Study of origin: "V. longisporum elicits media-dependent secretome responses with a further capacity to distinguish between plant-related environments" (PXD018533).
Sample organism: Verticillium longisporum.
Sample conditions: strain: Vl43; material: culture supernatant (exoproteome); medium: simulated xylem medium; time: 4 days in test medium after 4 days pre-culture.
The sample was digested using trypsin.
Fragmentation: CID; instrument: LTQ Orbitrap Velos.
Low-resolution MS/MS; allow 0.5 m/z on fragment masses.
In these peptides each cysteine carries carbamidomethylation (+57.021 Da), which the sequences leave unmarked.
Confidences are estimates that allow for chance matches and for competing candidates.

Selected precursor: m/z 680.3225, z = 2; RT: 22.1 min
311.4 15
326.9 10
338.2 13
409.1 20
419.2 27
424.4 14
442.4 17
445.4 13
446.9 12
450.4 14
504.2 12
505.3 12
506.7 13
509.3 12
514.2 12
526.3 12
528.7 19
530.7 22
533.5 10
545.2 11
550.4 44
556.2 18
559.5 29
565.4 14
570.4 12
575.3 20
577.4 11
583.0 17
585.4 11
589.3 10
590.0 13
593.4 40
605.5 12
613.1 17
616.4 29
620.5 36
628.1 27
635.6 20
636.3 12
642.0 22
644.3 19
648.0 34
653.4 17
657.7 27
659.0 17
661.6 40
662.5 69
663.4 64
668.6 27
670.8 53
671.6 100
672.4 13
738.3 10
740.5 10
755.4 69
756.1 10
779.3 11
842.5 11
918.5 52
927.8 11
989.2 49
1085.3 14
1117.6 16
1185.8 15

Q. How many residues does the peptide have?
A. Residues: 11.

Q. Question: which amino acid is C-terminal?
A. R, arginine.

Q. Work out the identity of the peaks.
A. 338.2 -> y2, 409.1 -> y3, 556.2 -> y4, 755.4 -> y6, 918.5 -> y7, 989.2 -> y8, 1117.6 -> y9, 559.5 -> y9²⁺, 442.4 -> b4, 605.5 -> b5, 738.3 -> y6-NH3, 671.6 -> p-H2O²⁺

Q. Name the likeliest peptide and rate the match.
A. LEQAYAQM(+15.99)AYR
Confidence: firm, 99%